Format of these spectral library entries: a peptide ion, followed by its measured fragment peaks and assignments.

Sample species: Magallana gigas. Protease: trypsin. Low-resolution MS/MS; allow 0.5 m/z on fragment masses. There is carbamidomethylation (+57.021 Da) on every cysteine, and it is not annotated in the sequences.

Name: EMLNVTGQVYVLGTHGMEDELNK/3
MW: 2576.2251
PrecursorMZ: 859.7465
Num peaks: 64
470.28 4
569.30 13 b_5-H2O or y_15^3+
570.28 6
581.47 4
587.33 3
670.41 4
671.47 3
672.43 3 y_12^2+
678.51 2
721.75 3
729.58 3
759.17 10
767.65 6
773.36 9 y_21^3+
777.58 3
792.77 6
798.66 3
803.43 4 y_14^2+
804.14 3
819.24 5
821.71 2
824.22 3
825.37 3
829.22 4
832.62 4
833.79 7
838.58 3
841.35 2
842.23 11 b_16-NH3^2+
843.33 5
844.57 5
848.14 21
848.91 7
850.58 6
917.40 5
927.68 3
930.49 3
937.59 2
945.73 33 y_17^2+
946.53 10
955.57 3
983.76 5
987.71 4
990.73 3
996.25 100 y_18^2+
997.05 23
1025.66 3
1033.85 3
1037.33 3
1045.76 24 y_19^2+
1046.49 7
1070.86 3
1089.18 2
1090.23 4
1094.59 3
1102.79 22 y_20^2+ or b_20^2+
1103.65 5
1115.71 4
1137.78 12
1138.67 7
1159.33 10 y_21^2+ or b_21^2+
1160.29 5
1161.48 2
1183.29 6
Chance of being right: 0.99

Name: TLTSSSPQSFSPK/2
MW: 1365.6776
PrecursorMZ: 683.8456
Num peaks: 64
215.20 4 b_2
249.19 9
276.21 3
277.18 6
331.25 9 y_3
360.30 4
409.23 7
423.16 6
429.11 4
440.25 3
472.09 5 b_5-H2O
536.65 4
538.10 4
541.15 6
545.41 20
558.99 15
559.93 4
567.96 15 y_11-H2O^2+
570.29 4
576.89 41 y_11^2+
578.04 3
602.19 4
626.86 8
642.85 5
651.52 9
652.56 5
653.43 3
656.66 6
657.43 5
665.66 32
666.32 23
667.29 22
670.28 10
671.38 6
673.98 49
674.94 100 parent-H2O^2+
675.83 4
771.46 7
772.51 6
790.38 22 y_7
791.38 8 y_7 13C
798.29 10
877.37 23 y_8
878.35 9 y_8 13C
926.40 6
927.35 4
964.40 12 y_9
965.41 5 y_9 13C
1006.32 9
1007.33 4
1018.22 8
1019.28 4
1036.42 7 b_10
1051.41 11 y_10
1052.49 5 y_10 13C
1089.37 16
1090.37 11
1091.36 5
1117.40 4
1119.40 6
1120.48 4
1123.55 4 b_11
1152.49 24 y_11
1153.51 10 y_11 13C
Chance of being right: 0.99